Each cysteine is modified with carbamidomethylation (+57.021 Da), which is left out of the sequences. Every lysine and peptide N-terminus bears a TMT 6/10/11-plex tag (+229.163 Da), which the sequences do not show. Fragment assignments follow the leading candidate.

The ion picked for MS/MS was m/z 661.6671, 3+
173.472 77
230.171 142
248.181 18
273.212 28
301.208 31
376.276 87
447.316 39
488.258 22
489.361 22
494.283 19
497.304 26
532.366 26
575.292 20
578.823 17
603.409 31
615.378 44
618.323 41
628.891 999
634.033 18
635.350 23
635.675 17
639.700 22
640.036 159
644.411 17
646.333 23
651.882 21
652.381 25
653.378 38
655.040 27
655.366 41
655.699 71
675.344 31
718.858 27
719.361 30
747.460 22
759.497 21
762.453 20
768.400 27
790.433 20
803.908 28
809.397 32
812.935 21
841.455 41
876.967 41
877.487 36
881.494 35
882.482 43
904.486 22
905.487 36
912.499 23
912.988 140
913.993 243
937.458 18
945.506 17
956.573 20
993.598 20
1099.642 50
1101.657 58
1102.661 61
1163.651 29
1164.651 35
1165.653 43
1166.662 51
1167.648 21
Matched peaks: y5+ at 488.258, y6+ at 575.292, y7+ at 646.333, y8+ at 809.397, y9+ at 937.458, b2+ at 494.283, b5+ at 790.433, tag ion at 230.171
Candidate: YTPAQQGAQYASGAGQR
Chance of being right: 90%
Modified residues: only the fixed ones
Precursor mass error: -0.7 ppm
Cleavages seen: 7 of 16
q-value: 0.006
Protein: SKI-interacting protein SKIP SNW domain-containing protein (CHLRE_01g051100v5, A0A2K3E831)
Residues: 173-189
Taxon: Chlamydomonas reinhardtii
Order not shown by the fragments: Y1-T2, P3-Q5, Q6-A8, G13-R17

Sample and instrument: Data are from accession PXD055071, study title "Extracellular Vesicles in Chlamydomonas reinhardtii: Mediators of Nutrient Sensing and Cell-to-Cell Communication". Organism(s): Chlamydomonas reinhardtii. Sample conditions: material: extracellular vesicles from culture medium. Digestion was done with trypsin. Which instrument and fragmentation? Orbitrap Fusion and HCD.